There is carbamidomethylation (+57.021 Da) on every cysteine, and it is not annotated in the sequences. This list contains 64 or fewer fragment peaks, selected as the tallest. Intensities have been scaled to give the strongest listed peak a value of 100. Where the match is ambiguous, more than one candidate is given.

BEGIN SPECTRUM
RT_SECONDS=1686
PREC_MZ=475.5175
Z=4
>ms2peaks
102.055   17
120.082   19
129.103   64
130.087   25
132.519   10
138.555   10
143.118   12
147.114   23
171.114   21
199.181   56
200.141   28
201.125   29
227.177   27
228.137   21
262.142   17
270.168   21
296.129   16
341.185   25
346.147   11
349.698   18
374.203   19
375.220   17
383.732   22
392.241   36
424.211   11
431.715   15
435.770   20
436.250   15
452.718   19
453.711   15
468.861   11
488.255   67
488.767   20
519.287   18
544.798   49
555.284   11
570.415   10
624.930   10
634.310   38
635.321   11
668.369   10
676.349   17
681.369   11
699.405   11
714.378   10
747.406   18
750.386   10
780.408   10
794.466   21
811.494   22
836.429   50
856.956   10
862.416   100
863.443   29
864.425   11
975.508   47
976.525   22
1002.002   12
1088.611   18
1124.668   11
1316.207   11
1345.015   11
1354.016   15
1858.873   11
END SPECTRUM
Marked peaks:
mz,ion
102.055,imm E
129.103,b2++
130.087,y1-NH3
147.114,y1
262.142,y2
341.185,b6-NH3++
349.698,b6++
374.203,y6++
431.715,y7++
488.255,y8++
519.287,y4
544.798,y9++
555.284,int(PTENI)
634.310,y5
668.369,int(PTENII)
681.369,b6-NH3
714.378,y12-NH3++
747.406,y6
862.416,y7
975.508,y8
1088.611,y9
Proposed sequence: KKPTENIIIDLDKEDK
Confidence in the match: 99%
Not ruled out: none close
PTMs: none
Chemical formula: C83H143N21O29
Theoretical neutral mass: 1898.0361 Da
Intensity explained: 44%
Backbone bonds with an ion: 10 of 15
Protein match: Versican core protein (VCAN, P13611)
Protein positions: 2537-2552
Protein's organism: Homo sapiens
Order taken from the database: P3-N6, K13-E14

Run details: The sample comes from Homo sapiens. The proteins had been digested by trypsin. Fragmentation mode: HCD.